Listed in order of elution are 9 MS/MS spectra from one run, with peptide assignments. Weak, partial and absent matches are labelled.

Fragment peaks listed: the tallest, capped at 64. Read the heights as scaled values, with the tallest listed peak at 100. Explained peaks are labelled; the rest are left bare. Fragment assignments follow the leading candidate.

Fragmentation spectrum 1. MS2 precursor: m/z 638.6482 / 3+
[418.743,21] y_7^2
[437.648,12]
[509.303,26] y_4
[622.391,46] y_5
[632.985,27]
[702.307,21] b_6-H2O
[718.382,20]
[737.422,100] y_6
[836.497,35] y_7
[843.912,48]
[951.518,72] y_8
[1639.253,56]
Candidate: EVEKSM[+15.9949]NEDVDLSFKK
Certainty: strong
Competing matches: n/a
Precursor error: +7.3 ppm
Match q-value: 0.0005

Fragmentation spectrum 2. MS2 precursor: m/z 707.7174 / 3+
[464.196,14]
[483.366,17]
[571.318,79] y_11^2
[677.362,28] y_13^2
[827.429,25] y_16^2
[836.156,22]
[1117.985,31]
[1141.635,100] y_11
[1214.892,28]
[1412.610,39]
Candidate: LVAAIDGQPDPGGPTVKDSKR
Certainty: weak
Competing matches: n/a

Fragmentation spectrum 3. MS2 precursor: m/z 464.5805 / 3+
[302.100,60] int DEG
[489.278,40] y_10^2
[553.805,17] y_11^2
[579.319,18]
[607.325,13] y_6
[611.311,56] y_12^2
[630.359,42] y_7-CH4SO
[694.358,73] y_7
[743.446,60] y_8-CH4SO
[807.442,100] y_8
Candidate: GLDEGILSM[+15.9949]KAGGK
Certainty: strong
Competing matches: n/a
Precursor error: +5.1 ppm
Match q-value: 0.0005

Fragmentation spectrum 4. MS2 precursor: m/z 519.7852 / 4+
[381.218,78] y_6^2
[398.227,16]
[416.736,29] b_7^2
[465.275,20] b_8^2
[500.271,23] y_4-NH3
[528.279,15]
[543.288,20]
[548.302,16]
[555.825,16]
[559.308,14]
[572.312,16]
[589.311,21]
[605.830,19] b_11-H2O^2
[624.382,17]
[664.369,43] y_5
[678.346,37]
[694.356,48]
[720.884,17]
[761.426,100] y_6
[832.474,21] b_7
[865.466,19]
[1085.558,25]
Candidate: GKVVERYPPTTSPFQIEK
Certainty: weak
Competing matches: n/a

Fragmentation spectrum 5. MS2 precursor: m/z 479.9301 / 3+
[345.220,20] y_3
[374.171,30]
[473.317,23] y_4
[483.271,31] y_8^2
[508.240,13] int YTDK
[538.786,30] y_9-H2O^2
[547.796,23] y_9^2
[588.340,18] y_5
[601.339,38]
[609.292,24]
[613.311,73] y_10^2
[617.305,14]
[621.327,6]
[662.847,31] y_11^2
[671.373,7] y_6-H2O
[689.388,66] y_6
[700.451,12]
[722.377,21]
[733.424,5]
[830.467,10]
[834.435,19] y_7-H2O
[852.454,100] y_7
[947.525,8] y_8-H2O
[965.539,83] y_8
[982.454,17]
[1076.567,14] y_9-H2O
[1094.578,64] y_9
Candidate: IVMELYTDKTPK
Certainty: very strong
Competing matches: n/a
Precursor error: +6.9 ppm
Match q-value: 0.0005

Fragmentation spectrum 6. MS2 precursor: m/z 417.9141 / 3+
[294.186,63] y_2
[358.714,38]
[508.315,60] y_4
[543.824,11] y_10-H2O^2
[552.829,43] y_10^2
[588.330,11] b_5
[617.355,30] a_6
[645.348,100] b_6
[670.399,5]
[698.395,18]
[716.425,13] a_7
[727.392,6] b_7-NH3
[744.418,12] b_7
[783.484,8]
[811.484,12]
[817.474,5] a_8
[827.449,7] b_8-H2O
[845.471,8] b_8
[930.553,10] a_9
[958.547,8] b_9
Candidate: FLRGNGVTLFK
Certainty: very strong
Competing matches: n/a
Precursor error: +5.5 ppm
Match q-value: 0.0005

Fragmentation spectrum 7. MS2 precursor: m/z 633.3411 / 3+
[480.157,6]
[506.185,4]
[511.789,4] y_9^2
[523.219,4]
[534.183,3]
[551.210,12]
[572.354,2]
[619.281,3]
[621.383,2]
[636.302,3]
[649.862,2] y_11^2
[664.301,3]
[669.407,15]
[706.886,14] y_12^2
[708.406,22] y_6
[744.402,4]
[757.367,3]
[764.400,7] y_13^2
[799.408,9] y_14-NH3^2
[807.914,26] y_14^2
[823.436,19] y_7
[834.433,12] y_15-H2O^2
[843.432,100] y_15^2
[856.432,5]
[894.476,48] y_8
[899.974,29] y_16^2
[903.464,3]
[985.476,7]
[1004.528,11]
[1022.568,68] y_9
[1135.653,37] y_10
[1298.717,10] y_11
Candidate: VLASDNYIKADSGLIYR
Certainty: very strong
Competing matches: n/a
Precursor error: +3.7 ppm
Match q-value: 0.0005

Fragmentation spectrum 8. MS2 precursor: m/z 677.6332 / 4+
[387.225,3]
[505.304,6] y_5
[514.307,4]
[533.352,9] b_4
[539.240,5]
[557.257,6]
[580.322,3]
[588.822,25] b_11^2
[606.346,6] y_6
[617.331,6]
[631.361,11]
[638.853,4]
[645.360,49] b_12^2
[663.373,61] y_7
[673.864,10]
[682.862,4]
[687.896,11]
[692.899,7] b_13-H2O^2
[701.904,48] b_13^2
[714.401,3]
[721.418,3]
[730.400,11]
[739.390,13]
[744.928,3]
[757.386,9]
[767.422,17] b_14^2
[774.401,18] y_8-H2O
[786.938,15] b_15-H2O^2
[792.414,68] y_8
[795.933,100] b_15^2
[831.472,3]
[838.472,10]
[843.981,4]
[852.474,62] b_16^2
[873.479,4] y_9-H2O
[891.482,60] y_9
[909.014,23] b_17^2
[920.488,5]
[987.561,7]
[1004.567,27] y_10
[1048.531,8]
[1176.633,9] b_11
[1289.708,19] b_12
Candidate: KLKYPSTGTEAILMGILVEGTSTVAK
Certainty: strong
Competing matches: n/a
Precursor error: +5.9 ppm
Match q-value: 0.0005

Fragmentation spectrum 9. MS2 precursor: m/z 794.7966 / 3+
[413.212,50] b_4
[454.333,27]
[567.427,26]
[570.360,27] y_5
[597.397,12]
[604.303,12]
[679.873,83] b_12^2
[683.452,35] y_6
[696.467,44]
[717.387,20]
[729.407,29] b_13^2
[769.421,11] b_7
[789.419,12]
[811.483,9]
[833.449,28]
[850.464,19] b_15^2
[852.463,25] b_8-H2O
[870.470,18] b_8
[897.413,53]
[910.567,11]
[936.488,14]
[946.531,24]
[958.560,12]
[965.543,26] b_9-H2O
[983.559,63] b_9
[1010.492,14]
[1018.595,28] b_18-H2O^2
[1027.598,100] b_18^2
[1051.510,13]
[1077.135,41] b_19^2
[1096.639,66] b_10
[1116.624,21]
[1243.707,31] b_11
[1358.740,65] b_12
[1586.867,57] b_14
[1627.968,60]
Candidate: NQGLIDKTLLFDVELLKIVPN
Certainty: very strong
Competing matches: n/a
Precursor error: +4.6 ppm
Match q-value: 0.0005

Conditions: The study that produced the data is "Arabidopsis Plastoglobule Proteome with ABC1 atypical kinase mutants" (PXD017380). The sample was taken from Arabidopsis thaliana. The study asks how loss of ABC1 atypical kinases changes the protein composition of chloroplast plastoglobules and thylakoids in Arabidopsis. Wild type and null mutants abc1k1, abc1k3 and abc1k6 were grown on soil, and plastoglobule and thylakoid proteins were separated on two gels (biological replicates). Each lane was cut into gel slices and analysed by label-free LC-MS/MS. Conditions of this sample: strain: Col-0; time: 2.5 weeks growth; medium: soil, 16 hour photoperiod. Digest: trypsin. Instrument for these spectra: Q Exactive.